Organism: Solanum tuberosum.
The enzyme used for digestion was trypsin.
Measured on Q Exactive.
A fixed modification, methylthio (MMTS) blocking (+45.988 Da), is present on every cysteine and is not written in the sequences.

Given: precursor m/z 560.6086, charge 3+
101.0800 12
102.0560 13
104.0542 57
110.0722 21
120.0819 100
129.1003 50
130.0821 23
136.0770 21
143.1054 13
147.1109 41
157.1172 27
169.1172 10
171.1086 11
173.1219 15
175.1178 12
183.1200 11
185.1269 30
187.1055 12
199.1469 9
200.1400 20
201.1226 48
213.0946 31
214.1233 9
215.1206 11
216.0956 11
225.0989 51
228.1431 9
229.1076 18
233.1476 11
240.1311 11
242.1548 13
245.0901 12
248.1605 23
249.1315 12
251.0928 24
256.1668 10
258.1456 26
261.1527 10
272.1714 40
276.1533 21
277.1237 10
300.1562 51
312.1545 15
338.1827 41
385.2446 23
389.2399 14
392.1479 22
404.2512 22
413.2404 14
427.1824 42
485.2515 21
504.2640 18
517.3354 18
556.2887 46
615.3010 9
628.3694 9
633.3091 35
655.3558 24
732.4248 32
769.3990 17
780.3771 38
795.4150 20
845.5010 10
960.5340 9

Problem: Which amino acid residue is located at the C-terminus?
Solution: K = lysine.

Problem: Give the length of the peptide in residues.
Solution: 14 amino acid residues.

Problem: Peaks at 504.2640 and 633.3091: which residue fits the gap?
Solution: The observed gap, 129.0451, agrees with the residue mass of glutamate (E), 129.0426.

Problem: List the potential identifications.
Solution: SHIFAVNMFEDIEK
Confidence in the match: almost certain

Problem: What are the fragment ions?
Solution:
m/z 102.06: imm E
m/z 104.05: imm M
m/z 110.07: imm H
m/z 120.08: imm F
m/z 147.11: y(1)
m/z 225.10: b(2)
m/z 258.15: y(2)-H2O
m/z 276.15: y(2)
m/z 338.18: b(3)
m/z 389.24: y(3)
m/z 392.15: internal FED
m/z 485.25: b(4)
m/z 504.26: y(4)
m/z 556.29: b(5)
m/z 615.30: y(5)-H2O
m/z 633.31: y(5)
m/z 655.36: b(6)
m/z 769.40: b(7)
m/z 780.38: y(6)

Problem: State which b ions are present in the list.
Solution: b2, b3, b4, b5, b6 and b7.

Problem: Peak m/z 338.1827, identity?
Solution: Assignment for m/z 338.1827: b(3), i.e. the first 3 residues (SHI), charge 1+.

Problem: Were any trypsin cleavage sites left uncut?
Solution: Zero.

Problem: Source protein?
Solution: Eukaryotic translation initiation factor 3 subunit B (KY290_002086, A0ABQ7WQZ9), residues 137 to 150 (shared; other genes: 1).